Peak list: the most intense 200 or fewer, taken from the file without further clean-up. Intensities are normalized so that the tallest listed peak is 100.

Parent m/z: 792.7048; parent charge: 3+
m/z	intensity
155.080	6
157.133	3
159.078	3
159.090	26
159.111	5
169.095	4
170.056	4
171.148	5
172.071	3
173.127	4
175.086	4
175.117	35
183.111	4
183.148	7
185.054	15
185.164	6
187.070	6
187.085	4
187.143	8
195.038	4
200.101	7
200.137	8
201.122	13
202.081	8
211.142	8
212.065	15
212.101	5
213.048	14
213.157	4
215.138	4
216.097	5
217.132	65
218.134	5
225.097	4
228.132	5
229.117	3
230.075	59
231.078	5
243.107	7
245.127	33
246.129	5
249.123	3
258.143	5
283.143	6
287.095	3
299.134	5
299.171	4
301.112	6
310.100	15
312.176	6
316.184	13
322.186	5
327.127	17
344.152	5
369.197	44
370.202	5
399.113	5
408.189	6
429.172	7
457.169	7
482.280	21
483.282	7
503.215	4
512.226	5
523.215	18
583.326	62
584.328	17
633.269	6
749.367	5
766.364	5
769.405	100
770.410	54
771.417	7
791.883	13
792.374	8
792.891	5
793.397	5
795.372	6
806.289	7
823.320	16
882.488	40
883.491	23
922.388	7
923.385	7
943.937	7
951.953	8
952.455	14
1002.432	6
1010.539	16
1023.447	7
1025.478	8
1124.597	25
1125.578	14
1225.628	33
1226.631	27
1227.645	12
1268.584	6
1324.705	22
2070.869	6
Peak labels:
175.117: y1 +R
312.176: y2 +H
369.197: y3 +G
482.280: y4 +L
583.326: y5 +T
769.405: y6 +W
882.488: y7 +I
1010.539: y8 +Q
1124.597: y9 +N
1225.628: y10 +T
1324.705: y11 +V
951.953: y16 2+
1025.478: y17 2+ +F
230.075: b2 +DN
327.127: b3 +P
212.065: b2-H2O
213.048: b2-NH3
310.100: b3-NH3
457.169: b4-NH3
202.081: a2
299.134: a3
172.071: int. NG
173.127: int. VT-CO
183.111: int. VT-H2O
187.070: int. GE
187.143: int. TL-CO
201.122: int. VT
212.101: int. NP
215.138: int. TL
216.097: int. TN
217.132: int. PF-CO
229.117: int. EV
243.107: int. NQ
245.127: int. PF
287.095: int. DNG
301.112: int. NGE
344.152: int. TNQ
408.189: int. PFY
523.215: int. PFYD
159.090: immonium W
218.134: int. PF-CO isotope
231.078: b2 isotope
246.129: int. PF isotope
370.202: y3 isotope
483.282: y4 isotope
584.328: y5 isotope
770.410: y6 isotope
771.417: y6 2nd isotope
883.491: y7 isotope
952.455: y16 2+ isotope
1226.631: y10 isotope
1227.645: y10 2nd isotope
Plausible peptides:
1) DNPFYDNGEVTNQIWTLGHR, probability 99%
Modifications: none; Calculated monoisotopic mass: 2375.0931 Da; Error: -0.2 ppm; Intensity explained: 76%; Measured neutral mass: 2375.093 Da

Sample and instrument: Enzymatic digestion was performed using trypsin. The data come from Q Exactive.